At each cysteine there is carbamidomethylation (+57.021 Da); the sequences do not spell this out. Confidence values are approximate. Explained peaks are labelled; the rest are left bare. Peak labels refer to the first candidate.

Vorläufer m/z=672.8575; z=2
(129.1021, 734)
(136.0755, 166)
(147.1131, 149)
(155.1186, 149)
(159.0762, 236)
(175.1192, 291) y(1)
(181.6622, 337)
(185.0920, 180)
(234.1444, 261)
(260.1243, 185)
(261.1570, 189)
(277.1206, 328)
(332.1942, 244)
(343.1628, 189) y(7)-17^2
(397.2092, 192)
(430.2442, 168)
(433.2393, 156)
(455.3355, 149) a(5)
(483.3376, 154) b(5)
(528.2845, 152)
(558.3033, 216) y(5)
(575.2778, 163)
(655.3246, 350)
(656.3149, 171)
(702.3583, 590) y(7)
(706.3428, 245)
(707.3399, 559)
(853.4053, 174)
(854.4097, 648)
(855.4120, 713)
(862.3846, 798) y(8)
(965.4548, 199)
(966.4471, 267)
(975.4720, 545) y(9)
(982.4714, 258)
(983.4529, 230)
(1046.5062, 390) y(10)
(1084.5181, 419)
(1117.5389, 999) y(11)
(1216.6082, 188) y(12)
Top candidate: KVAALCGSPSQAR
Confidence: very high, 99%
Monoisotopic mass: 1343.6980 Da
Explained intensity: 35%
Cleavages seen: 8 of 12
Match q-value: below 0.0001
Protein's organism: Mycobacterium tuberculosis
Probably mixed in: TGTTQFGDTTANK/2 at m/z 671.32, with 147.1131 = y(1), 159.0762 = b(2), 260.1243 = b(3), 261.1570 = y(2), 332.1942 = y(3), 433.2393 = y(4), 706.3428 = y(7), 853.4053 = y(8)

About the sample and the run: Sample source (organism): Mycobacterium tuberculosis H37Rv. Proteolytic enzyme: trypsin. MS/MS acquired on Orbitrap Eclipse.